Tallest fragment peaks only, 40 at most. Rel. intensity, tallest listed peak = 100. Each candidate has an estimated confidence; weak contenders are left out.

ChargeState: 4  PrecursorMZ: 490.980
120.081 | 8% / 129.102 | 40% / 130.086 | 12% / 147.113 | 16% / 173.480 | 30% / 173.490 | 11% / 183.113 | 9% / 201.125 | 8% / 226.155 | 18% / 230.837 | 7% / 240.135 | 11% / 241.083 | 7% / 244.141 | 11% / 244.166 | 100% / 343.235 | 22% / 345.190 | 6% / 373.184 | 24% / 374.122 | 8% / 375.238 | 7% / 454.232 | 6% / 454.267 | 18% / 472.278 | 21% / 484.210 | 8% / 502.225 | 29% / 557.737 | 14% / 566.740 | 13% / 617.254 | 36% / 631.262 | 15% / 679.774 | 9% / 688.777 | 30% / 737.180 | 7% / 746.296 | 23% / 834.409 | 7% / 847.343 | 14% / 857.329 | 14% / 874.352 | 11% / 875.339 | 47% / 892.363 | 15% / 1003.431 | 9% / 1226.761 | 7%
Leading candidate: RSEEDEEKEEDIEVPK
ID confidence: 99%
Lower-ranked matches: nothing close
Formula: C80H129N21O36 | Monoisotopic mass: 1959.8909 Da | Cleavages seen: 14 of 15 | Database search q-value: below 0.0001 | Protein: Endoribonuclease Dicer (DICER1, Q9UPY3) | Location: 1791-1806 | Species: Homo sapiens
Interpreted peaks: y1-H2O (129.10), y1-NH3 (130.09), y1 (147.11), y2-H2O (226.16), b2 (244.14), y2 (244.17), y3 (343.24), a3 (345.19), b3 (373.18), int(EED) (374.12), y4-H2O (454.27), y4 (472.28), b4 (502.23), b9-H2O^2+ (557.74), b9^2+ (566.74), b5 (617.25), b10^2+ (631.26), b11-H2O^2+ (679.77), b11^2+ (688.78), b6 (746.30), a7 (847.34), b7-H2O (857.33), b7 (875.34), b8 (1003.43)

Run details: Origin (species): Homo sapiens. Digestion protease: trypsin. The measurements were made on Orbitrap Fusion.